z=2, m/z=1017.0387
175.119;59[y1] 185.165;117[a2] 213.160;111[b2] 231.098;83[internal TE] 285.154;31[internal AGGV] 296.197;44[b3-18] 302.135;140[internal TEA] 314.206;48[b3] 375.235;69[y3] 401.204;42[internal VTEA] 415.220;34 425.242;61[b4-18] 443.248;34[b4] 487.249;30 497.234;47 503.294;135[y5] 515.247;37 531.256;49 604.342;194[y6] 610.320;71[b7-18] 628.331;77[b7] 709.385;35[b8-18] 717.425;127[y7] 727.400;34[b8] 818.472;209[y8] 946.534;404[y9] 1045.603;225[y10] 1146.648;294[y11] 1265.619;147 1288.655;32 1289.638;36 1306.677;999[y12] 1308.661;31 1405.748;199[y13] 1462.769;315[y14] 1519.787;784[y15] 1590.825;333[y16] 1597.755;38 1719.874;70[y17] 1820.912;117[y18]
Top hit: LVTEAGGVC[Carbamidomethyl]TVQTLTGATVR (almost certain)
PTMs: carbamidomethylation on C9; Theoretical neutral mass: 2032.0623 Da; Matched intensity: 92%; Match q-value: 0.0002; Neutral mass: 2032.063 Da

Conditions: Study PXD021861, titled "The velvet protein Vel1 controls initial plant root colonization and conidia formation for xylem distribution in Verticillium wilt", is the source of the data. Species sampled: Verticillium dahliae JR2. Recorded for this sample: strain: JR2; material: mycelium; medium: potato dextrose medium; time: 72 h growth; extract: GFP-Trap affinity pull-down. The digesting enzyme was trypsin. The spectra were recorded on Q Exactive HF. Peaks come from MaxQuant's processed lists, in which most multiply charged fragments are given as 1+.